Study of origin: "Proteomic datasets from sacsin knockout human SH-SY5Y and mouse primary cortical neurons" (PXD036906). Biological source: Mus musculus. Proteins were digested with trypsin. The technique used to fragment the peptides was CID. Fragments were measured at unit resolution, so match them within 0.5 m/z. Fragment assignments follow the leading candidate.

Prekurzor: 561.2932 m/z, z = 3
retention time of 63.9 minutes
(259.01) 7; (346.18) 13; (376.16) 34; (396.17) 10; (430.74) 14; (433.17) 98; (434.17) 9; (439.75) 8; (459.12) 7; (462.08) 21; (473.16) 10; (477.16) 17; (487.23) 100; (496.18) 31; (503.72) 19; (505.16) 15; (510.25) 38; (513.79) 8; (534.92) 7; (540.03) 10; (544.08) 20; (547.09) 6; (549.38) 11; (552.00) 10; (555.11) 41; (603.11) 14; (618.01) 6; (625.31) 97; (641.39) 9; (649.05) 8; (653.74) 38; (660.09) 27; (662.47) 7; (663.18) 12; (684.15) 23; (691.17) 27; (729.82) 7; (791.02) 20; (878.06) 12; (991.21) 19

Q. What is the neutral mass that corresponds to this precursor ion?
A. The expression (m/z − 1.00728) × 3 evaluates to 1680.858 Da.

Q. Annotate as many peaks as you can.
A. 376.16 -> y1 +K[TMT6plex] | 433.17 -> y2 +G | 691.17 -> y4 +EE | 346.18 -> y4(2+) | 791.02 -> b4 | 396.17 -> b4(2+) | 878.06 -> b5 +S | 439.75 -> b5(2+) | 991.21 -> b6 +I | 496.18 -> b6(2+) | 625.31 -> b8(2+) +EE | 653.74 -> b9(2+) +G | 544.08 -> y3-18 | 660.09 -> b3-18 | 430.74 -> b5-18(2+) | 487.23 -> b6-18(2+) | 555.11 -> precursor-18(3+) | 434.17 -> y2 iso1

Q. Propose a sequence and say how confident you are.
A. [TMT6plex]-C[Carbamidomethyl]C[Carbamidomethyl]QISIEEGK[TMT6plex] (confidence 99%)

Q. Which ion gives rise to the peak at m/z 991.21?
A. m/z 991.21 = b6; the first 6 residues (CCQISI), charge 1+.

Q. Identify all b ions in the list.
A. b4, b5, b6, b8 and b9.

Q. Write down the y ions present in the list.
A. y1, y2 and y4.

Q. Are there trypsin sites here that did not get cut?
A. It has none.